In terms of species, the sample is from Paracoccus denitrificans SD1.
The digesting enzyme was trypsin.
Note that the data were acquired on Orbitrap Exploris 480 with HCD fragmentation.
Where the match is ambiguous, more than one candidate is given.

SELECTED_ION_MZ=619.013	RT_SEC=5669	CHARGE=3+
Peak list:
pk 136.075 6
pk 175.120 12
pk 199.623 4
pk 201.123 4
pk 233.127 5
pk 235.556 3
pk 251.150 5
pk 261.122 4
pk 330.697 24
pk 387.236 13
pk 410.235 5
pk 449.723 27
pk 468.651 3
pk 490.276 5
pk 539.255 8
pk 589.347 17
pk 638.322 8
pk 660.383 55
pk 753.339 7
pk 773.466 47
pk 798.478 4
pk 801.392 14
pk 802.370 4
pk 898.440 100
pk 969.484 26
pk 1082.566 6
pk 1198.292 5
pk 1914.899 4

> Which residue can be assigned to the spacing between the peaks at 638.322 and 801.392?
With a residue mass of 163.063, tyrosine (Y) matches the gap of 163.070.

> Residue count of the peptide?
Peptide length = 17 residues.

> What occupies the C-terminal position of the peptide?
R = arginine.

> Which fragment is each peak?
{"Y immonium": 136.075, "y1": 175.120, "b2": 251.150, "y4-H2O 2+": 261.122, "b7 2+": 330.697, "b8 2+": 387.236, "y7 2+": 449.723, "b5": 490.276, "y4": 539.255, "b6": 589.347, "y5": 638.322, "b7": 660.383, "b8": 773.466, "y6": 801.392, "y7": 898.440, "y8": 969.484, "y9": 1082.566}

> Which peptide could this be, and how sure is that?
HLPAAVALLAPYVNSYR (high)